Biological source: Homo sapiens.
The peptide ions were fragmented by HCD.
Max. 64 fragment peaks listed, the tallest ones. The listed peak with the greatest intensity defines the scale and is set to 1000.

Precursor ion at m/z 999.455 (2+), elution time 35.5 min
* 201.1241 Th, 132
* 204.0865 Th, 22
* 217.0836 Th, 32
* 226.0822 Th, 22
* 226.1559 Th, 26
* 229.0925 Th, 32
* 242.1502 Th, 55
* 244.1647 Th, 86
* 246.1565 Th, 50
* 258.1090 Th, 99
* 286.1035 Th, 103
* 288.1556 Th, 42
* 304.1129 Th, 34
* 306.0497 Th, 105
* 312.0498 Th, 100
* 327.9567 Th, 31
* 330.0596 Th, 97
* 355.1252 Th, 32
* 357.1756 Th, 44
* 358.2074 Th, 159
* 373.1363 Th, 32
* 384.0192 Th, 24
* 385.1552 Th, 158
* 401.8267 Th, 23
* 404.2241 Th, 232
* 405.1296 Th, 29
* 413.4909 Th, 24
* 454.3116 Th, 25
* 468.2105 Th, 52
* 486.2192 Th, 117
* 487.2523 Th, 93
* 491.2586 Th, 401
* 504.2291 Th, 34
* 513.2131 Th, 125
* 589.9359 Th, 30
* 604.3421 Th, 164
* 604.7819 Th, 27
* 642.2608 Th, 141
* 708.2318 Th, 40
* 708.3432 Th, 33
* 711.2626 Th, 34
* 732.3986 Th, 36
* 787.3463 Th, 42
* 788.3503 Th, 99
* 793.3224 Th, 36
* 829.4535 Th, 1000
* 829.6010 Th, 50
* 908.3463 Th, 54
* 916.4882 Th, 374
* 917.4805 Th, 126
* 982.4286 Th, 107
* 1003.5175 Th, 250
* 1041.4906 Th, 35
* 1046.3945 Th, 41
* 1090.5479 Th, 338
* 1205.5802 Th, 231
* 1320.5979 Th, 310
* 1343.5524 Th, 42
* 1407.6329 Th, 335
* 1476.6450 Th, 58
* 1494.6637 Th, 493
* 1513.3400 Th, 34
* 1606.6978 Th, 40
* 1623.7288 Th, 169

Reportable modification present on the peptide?
Modifications to report: none.

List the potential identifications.
  SLSSESSDDSSSPQLSGTAR 99%

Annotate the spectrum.
y2 +AR at 246.1565, y4 +GT at 404.2241, y5 +S at 491.2586, y6 +L at 604.3421, y7 +Q at 732.3986, y8 +P at 829.4535, y9 +S at 916.4882, y10 +S at 1003.5175, y11 +S at 1090.5479, y12 +D at 1205.5802, y13 +D at 1320.5979, y14 +S at 1407.6329, y15 +S at 1494.6637, y16 +E at 1623.7288, b2 +SL at 201.1241, b3 +S at 288.1556, b5 +SE at 504.2291, b8 +SSD at 793.3224, b9 +D at 908.3463, y15-H2O at 1476.6450, y16-NH3 at 1606.6978, b4-H2O at 357.1756, b5-H2O at 486.2192, internal-SE at 217.0836, internal-QL at 242.1502, internal-SSE-H2O at 286.1035, internal-SSE at 304.1129

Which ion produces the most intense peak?
m/z 829.4535 corresponds to y8, i.e. the last 8 residues (PQLSGTAR), charge 1+.

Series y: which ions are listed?
y2, y4, y5, y6, y7, y8, y9, y10, y11, y12, y13, y14, y15 and y16.

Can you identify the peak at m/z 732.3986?
The annotation at m/z 732.3986 is y7, which stands for the last 7 residues (QLSGTAR), charge 1+.

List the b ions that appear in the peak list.
b2, b3, b5, b8 and b9.